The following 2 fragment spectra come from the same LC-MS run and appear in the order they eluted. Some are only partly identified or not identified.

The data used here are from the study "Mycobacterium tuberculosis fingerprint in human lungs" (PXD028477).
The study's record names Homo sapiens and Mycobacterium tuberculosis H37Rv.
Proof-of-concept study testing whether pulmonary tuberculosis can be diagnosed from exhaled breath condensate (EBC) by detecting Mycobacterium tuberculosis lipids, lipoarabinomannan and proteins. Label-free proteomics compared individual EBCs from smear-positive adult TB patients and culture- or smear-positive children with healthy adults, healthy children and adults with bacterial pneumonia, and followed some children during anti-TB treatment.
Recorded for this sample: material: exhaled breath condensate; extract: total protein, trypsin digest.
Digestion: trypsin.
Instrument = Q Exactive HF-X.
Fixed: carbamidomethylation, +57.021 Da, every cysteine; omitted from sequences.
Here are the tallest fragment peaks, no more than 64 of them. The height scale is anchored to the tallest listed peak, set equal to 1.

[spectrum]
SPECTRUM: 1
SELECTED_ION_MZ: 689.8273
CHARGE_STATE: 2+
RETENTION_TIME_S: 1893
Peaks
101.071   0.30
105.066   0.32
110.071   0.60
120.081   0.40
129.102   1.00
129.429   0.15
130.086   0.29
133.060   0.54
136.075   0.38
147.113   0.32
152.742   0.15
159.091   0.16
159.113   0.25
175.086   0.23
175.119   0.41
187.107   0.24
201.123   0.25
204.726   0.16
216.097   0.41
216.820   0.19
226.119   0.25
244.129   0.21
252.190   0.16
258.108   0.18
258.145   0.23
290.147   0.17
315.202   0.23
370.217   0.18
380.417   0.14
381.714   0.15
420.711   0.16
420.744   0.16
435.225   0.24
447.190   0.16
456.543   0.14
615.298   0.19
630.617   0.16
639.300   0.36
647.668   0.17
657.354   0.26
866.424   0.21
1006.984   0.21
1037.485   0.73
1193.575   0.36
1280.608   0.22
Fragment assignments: none made
Putative peptide: unknown

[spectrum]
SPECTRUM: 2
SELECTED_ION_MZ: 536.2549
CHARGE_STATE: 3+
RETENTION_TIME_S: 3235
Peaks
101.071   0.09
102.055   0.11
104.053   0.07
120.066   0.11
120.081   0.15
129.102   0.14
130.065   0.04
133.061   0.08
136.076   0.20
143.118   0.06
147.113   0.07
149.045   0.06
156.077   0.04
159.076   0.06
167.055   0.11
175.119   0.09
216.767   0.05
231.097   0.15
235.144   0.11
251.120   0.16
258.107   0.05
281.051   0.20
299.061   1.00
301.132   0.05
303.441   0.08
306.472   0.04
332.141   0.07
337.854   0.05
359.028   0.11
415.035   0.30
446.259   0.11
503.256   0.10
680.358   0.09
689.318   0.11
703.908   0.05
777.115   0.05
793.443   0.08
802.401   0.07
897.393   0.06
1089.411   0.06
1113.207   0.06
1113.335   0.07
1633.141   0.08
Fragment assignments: none made
Putative peptide: unknown